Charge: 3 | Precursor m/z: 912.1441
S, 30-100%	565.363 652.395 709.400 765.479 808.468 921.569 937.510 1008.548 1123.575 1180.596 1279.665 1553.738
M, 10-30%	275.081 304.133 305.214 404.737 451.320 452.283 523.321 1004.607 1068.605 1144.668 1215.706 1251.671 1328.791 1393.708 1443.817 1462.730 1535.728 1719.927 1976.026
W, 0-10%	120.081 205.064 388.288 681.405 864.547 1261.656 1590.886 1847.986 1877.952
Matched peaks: 451.320 = y1 +K[TMTpro], 565.363 = y2 +N, 652.395 = y3 +S, 765.479 = y4 +L, 864.547 = y5 +V, 921.569 = y6 +G, 1068.605 = y7 +M[Oxidation], 452.283 = b1 +[TMTpro]-F, 523.321 = b2 +A, 709.400 = b3 +W, 808.468 = b4 +V, 937.510 = b5 +E, 1008.548 = b6 +A, 1123.575 = b7 +D, 1180.596 = b8 +G, 1279.665 = b9 +V, 1393.708 = b10 +N, 1553.738 = b11 +C[Carbamidomethyl], 1004.607 = y7-CH4SO, 1261.656 = b9-H2O, 1535.728 = b11-H2O, 681.405 = a3, 1251.671 = a9, 205.064 = internal M[Oxidation]G, 275.081 = internal NC[Carbamidomethyl], 304.133 = internal M[Oxidation]GV, 120.081 = imm(F), 305.214 = cleaved tag
Top hit: [TMTpro]-FAWVEADGVNC[Carbamidomethyl]IM[Oxidation]GVLSNK[TMTpro]
Assignment confidence: firm
Mods: a TMTpro tag on the N-terminus, carbamidomethylation on C11, oxidation on M13 and a TMTpro tag on K19
Molecular formula: C109[13C]14H194N26[15N]4O35S2
Matched intensity: 85%
Precursor neutral mass: 2733.410 Da

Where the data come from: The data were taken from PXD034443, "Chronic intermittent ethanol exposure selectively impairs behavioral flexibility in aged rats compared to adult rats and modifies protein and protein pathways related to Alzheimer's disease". Organism of origin: Rattus norvegicus. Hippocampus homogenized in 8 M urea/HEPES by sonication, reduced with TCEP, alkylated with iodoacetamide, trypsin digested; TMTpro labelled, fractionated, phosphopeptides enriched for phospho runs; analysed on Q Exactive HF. The proteins underwent trypsin digestion. The mass spectrometer used for acquisition was Q Exactive HF.